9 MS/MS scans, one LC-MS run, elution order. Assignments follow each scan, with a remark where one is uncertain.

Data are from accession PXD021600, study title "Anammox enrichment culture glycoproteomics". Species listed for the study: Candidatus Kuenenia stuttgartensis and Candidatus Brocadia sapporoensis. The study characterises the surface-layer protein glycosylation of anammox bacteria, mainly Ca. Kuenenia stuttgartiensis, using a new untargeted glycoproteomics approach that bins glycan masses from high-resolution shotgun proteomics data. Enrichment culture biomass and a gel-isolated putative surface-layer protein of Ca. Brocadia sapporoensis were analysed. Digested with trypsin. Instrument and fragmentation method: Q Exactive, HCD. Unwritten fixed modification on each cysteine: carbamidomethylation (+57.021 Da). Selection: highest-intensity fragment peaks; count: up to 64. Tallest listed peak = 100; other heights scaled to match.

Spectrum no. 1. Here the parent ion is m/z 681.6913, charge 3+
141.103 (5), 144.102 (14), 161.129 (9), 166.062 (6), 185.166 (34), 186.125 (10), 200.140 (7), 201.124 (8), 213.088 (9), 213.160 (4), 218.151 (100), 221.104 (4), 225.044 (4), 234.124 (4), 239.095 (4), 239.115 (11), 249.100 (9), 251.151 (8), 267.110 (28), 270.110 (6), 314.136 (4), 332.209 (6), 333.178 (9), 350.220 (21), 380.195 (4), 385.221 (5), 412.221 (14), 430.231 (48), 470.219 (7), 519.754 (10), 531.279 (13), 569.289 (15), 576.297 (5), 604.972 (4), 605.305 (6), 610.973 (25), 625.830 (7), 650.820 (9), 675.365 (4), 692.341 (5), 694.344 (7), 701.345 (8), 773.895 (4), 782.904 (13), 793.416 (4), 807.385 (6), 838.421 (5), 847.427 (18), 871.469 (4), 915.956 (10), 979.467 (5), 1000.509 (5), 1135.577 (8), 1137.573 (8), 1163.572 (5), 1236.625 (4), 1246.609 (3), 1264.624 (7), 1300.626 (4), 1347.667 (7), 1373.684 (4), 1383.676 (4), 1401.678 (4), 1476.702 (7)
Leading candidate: no peptide assigned

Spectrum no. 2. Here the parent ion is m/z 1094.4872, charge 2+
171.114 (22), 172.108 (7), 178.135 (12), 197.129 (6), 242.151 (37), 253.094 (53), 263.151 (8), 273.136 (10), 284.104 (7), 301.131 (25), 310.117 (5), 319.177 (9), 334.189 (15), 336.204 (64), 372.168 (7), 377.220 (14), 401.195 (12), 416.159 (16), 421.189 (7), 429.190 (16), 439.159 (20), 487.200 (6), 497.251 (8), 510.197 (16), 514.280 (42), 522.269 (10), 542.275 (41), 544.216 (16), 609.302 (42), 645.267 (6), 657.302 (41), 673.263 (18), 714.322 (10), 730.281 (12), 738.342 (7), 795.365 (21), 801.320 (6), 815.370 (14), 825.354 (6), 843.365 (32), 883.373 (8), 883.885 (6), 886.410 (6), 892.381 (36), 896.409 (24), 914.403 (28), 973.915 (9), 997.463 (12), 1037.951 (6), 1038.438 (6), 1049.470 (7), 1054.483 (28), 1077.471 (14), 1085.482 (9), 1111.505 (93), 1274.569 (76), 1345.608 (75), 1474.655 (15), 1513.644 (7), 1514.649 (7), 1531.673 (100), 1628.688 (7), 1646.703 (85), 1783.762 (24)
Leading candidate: IGAYHDGEAYGGTTGESGEFR(me)
Posterior probability: 0.85
Explained peaks:
* 336.204 = y2+
* 522.269 = y4+
* 609.302 = y5+
* 738.342 = y6+
* 795.365 = y7+
* 896.409 = y8+
* 997.463 = y9+
* 1054.483 = y10+
* 1111.505 = y11+
* 1274.569 = y12+
* 1345.608 = y13+
* 1474.655 = y14+
* 1531.673 = y15+
* 1646.703 = y16+
* 1783.762 = y17+
* 892.381 = y17++
* 973.915 = y18++
* 1037.951 = y20++
* 171.114 = b2+
* 242.151 = b3+
* 542.275 = b5+
* 657.302 = b6+
* 714.322 = b7+
* 843.365 = b8+
* 914.403 = b9+
* 1077.471 = b10+
* 172.108 = y1-NH3+
* 319.177 = y2-NH3+
* 1514.649 = y15-NH3+
* 1628.688 = y16-H2O+
* 883.373 = y17-H2O++
* 825.354 = b8-H2O+
* 514.280 = a5+
* 815.370 = a8+
* 886.410 = a9+
* 1049.470 = a10+
* 1085.482 = precursor-H2O++
* 253.094 = internal-HD
* 273.136 = internal-YH-CO
* 301.131 = internal-YH
* 310.117 = internal-HDG
* 372.168 = internal-AYH
* 416.159 = internal-YHD
* 429.190 = internal-GAYH
* 439.159 = internal-HDGE

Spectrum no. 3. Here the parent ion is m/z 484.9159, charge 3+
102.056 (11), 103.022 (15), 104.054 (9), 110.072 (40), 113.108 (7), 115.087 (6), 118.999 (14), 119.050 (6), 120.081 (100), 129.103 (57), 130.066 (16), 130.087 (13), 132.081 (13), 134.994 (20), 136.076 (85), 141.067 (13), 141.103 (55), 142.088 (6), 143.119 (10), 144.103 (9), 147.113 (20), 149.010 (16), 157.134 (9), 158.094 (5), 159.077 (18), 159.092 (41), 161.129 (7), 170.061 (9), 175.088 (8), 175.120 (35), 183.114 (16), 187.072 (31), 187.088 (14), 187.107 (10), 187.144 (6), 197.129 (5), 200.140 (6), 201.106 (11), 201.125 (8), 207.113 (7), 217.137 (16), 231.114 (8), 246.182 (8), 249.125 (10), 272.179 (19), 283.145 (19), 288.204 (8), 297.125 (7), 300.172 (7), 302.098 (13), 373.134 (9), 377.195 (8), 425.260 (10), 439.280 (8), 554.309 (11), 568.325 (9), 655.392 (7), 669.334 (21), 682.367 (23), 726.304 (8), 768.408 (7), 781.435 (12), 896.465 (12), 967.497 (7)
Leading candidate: LWADADVNE(me)HLR
Posterior probability: 0.80
Explained peaks:
* 175.120 = y1+
* 288.204 = y2+
* 425.260 = y3+
* 568.325 = y4+
* 682.367 = y5+
* 781.435 = y6+
* 896.465 = y7+
* 967.497 = y8+
* 300.172 = b2+
* 158.094 = y1-NH3+
* 272.179 = a2+
* 302.098 = internal-DAD
* 110.072 = immonium H
* 159.092 = immonium W

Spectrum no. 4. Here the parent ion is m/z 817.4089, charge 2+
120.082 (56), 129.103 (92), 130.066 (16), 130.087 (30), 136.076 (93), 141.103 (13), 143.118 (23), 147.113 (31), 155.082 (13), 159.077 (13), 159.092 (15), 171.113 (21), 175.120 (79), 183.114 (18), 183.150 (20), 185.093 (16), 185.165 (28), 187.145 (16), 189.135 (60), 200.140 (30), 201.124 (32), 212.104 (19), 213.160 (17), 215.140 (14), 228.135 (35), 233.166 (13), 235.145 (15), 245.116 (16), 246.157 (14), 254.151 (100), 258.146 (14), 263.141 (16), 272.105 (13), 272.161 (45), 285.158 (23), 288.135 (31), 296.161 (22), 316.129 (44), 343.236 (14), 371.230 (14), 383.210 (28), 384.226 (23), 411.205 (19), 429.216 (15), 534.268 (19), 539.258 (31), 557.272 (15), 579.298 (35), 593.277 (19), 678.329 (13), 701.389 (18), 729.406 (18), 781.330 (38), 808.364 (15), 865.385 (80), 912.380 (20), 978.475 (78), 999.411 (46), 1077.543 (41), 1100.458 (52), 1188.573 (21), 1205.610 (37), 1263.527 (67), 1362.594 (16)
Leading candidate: T(fo)WIQVIGNDMTTAR
Posterior probability: 0.45
Next best: (fo)-TWIQVIGNDMTTAR (0.30)
Positional isomers that this scan does not fully resolve.
Explained peaks under the best match:
* 175.120 = y1+
* 246.157 = y2+
* 579.298 = y5+
* 808.364 = y7+
* 865.385 = y8+
* 978.475 = y9+
* 1077.543 = y10+
* 1205.610 = y11+
* 316.129 = b2+
* 429.216 = b3+
* 557.272 = b4+
* 1188.573 = y11-NH3+
* 411.205 = b3-H2O+
* 539.258 = b4-H2O+
* 288.135 = a2+
* 285.158 = internal-IGN
* 384.226 = internal-VIGN
* 159.092 = immonium W

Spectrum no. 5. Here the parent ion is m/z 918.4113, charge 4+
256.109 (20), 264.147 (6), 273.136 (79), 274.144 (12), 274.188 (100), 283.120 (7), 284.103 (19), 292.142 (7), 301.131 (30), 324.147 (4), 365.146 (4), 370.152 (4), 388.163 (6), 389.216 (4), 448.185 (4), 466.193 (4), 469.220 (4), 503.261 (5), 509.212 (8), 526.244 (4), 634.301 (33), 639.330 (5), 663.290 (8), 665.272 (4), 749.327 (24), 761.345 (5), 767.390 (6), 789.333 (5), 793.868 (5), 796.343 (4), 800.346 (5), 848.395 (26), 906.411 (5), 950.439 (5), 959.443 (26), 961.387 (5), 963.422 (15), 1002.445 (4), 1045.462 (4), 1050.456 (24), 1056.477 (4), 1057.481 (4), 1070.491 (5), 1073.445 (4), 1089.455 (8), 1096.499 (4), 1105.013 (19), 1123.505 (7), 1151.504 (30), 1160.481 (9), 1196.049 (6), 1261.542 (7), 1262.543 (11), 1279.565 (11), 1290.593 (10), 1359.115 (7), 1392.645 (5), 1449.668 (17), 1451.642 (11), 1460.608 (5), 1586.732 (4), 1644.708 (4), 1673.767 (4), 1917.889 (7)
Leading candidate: NWSNYTWHGDQAPGHPFSHGLQTSDVDMNDVR with an M+2 precursor
Posterior probability: 0.99
Explained peaks:
* 274.188 = y2+
* 389.216 = y3+
* 503.261 = y4+
* 634.301 = y5+
* 749.327 = y6+
* 848.395 = y7+
* 963.422 = y8+
* 1050.456 = y9+
* 1151.504 = y10+
* 1279.565 = y11+
* 1392.645 = y12+
* 1449.668 = y13+
* 1586.732 = y14+
* 793.868 = y14++
* 1673.767 = y15+
* 1917.889 = y17+
* 959.443 = y17++
* 1056.477 = y19++
* 1105.013 = y20++
* 1290.593 = y24++
* 1359.115 = y25++
* 906.411 = y25+++
* 1123.505 = y30+++
* 301.131 = b2+
* 388.163 = b3+
* 665.272 = b5+
* 1089.455 = b8+
* 1460.608 = b12+
* 1261.542 = y11-H2O+
* 1262.543 = y11-NH3+
* 950.439 = y17-H2O++
* 1096.499 = y20-NH3++
* 1196.049 = y22-NH3++
* 283.120 = b2-H2O+
* 284.103 = b2-NH3+
* 370.152 = b3-H2O+
* 1451.642 = b26-H2O++
* 273.136 = a2+
* 292.142 = internal-PGH
* 324.147 = internal-WH
* 365.146 = internal-SNY
* 466.193 = internal-SNYT
* 469.220 = internal-HPFS
* 526.244 = internal-PFSHG
* 639.330 = internal-PFSHGL

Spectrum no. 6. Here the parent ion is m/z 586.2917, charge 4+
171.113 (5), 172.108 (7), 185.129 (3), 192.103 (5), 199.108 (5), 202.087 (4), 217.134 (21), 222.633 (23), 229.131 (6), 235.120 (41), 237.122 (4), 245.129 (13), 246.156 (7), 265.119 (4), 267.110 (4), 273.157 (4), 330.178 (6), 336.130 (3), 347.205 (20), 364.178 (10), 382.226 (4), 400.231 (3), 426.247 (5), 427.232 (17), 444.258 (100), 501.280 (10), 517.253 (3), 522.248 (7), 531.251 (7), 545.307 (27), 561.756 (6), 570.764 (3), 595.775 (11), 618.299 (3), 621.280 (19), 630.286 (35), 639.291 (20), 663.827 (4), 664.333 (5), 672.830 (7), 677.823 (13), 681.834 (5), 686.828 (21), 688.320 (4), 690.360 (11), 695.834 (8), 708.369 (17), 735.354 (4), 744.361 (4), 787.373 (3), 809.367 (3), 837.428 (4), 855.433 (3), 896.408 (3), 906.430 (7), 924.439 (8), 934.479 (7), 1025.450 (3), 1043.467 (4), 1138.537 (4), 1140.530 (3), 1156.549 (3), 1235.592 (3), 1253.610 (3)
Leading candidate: HPFWEQVHESLPFYTPTGR(me)
Posterior probability: 0.45
Next best: HPFWEQVHESIPFYTPTGR(me) (0.45)
The sequence fits with Ile and with Leu.
Explained peaks under the best match:
* 246.156 = y2+
* 347.205 = y3+
* 444.258 = y4+
* 222.633 = y4++
* 545.307 = y5+
* 273.157 = y5++
* 708.369 = y6+
* 855.433 = y7+
* 235.120 = b2+
* 924.439 = b7+
* 531.251 = b8++
* 595.775 = b9++
* 639.291 = b10++
* 695.834 = b11++
* 744.361 = b12++
* 172.108 = y1-NH3+
* 229.131 = y2-NH3+
* 330.178 = y3-NH3+
* 426.247 = y4-H2O+
* 427.232 = y4-NH3+
* 690.360 = y6-H2O+
* 837.428 = y7-H2O+
* 934.479 = y8-H2O+
* 364.178 = b3-H2O+
* 906.430 = b7-H2O+
* 522.248 = b8-H2O++
* 630.286 = b10-H2O++
* 686.828 = b11-H2O++
* 735.354 = b12-H2O++
* 171.113 = internal-TP-CO
* 199.108 = internal-TP
* 217.134 = internal-PF-CO
* 237.122 = internal-YT-CO
* 245.129 = internal-PF
* 265.119 = internal-YT
* 267.110 = internal-HE

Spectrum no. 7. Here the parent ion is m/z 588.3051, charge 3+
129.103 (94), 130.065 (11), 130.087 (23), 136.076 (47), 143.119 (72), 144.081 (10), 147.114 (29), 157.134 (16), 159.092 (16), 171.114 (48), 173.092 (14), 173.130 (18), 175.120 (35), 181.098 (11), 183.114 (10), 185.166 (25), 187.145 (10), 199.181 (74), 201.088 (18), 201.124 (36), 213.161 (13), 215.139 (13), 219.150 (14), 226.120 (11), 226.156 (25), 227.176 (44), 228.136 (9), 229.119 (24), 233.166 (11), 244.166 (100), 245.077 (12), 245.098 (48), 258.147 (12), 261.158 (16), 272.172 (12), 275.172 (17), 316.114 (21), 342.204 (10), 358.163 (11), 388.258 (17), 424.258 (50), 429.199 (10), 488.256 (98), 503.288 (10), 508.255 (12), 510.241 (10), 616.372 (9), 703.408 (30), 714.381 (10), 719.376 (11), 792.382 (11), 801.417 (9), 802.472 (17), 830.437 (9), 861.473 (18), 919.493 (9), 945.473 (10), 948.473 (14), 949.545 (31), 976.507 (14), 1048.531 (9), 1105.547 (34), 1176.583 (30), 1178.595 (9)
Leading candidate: VAEDLLIDGVLDPM(ox)PK, carrying a sodium ion in place of a proton (+21.982 Da) at an undetermined site
Posterior probability: 0.40
Explained peaks:
* 147.114 = y1+
* 244.166 = y2+
* 488.256 = y4+
* 171.114 = b2+
* 948.473 = b9+
* 129.103 = y1-H2O+
* 130.087 = y1-NH3+
* 226.156 = y2-H2O+
* 424.258 = y4-CH4SO+
* 945.473 = y9-CH4SO+
* 143.119 = a2+
* 316.114 = internal-AED
* 342.204 = internal-DLL
* 358.163 = internal-EDL
* 429.199 = internal-AEDL

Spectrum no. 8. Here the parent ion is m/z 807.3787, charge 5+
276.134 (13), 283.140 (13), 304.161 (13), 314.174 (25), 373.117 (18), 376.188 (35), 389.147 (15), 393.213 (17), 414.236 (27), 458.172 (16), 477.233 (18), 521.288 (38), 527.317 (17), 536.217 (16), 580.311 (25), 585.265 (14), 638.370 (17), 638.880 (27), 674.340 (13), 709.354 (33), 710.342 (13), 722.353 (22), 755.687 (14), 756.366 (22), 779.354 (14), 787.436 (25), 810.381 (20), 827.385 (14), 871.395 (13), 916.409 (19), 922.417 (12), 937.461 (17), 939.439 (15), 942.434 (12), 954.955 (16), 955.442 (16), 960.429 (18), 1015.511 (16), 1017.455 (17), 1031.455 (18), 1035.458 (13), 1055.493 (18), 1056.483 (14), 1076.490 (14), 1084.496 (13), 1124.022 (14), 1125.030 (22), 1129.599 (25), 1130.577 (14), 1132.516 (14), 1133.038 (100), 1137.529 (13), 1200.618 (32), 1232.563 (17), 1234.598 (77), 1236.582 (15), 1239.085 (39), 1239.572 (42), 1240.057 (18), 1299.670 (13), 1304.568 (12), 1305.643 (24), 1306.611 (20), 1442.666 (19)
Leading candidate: IDGKLPNMDAVDYTLESHGQTGDVGDLDHEAW(diox)AFAGR
Posterior probability: 0.40
Explained peaks:
* 521.288 = y5+
* 810.381 = y7+
* 939.439 = y8+
* 1076.490 = y9+
* 1017.455 = y19++
* 960.429 = y26+++
* 414.236 = b4+
* 527.317 = b5+
* 922.417 = y8-NH3+
* 779.354 = y14-H2O++
* 916.409 = y17-NH3++
* 1084.496 = b20-NH3++

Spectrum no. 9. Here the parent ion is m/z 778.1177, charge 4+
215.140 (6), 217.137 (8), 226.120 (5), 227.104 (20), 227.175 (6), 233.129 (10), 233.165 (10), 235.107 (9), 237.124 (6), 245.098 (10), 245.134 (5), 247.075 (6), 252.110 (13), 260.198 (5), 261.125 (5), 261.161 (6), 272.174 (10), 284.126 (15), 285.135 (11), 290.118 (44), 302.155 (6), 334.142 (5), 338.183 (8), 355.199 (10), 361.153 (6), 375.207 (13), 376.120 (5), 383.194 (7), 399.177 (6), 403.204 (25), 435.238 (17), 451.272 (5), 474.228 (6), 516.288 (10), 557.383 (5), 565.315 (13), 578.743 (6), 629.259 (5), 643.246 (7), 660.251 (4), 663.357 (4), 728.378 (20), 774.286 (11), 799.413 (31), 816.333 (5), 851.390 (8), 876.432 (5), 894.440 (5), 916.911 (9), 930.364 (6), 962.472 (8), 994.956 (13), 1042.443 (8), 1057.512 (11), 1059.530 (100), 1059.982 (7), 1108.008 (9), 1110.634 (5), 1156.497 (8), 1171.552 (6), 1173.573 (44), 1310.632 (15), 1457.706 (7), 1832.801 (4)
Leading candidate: TGMIIFSGSPEGVMDEFHNPYAYNLYR with an M+1 precursor
Posterior probability: 0.99
Explained peaks:
* 338.183 = y2+
* 451.272 = y3+
* 565.315 = y4+
* 728.378 = y5+
* 799.413 = y6+
* 962.472 = y7+
* 1059.530 = y8+
* 1173.573 = y9+
* 1310.632 = y10+
* 1457.706 = y11+
* 851.390 = y13++
* 1832.801 = y14+
* 916.911 = y14++
* 994.956 = y16++
* 1108.008 = y18++
* 290.118 = b3+
* 403.204 = b4+
* 516.288 = b5+
* 663.357 = b6+
* 894.440 = b9+
* 876.432 = b9-H2O+
* 375.207 = a4+
* 217.137 = internal-MI-CO
* 227.104 = internal-PE
* 227.175 = internal-II
* 233.129 = internal-PY-CO
* 233.165 = internal-IF-CO
* 235.107 = internal-FS
* 245.134 = internal-MI
* 247.075 = internal-MD
* 252.110 = internal-HN
* 261.125 = internal-PY
* 261.161 = internal-IF
* 284.126 = internal-PEG
* 285.135 = internal-FH
* 302.155 = internal-GMI
* 376.120 = internal-MDE
* 383.194 = internal-PEGV
* 399.177 = internal-FHN
* 629.259 = internal-PEGVMD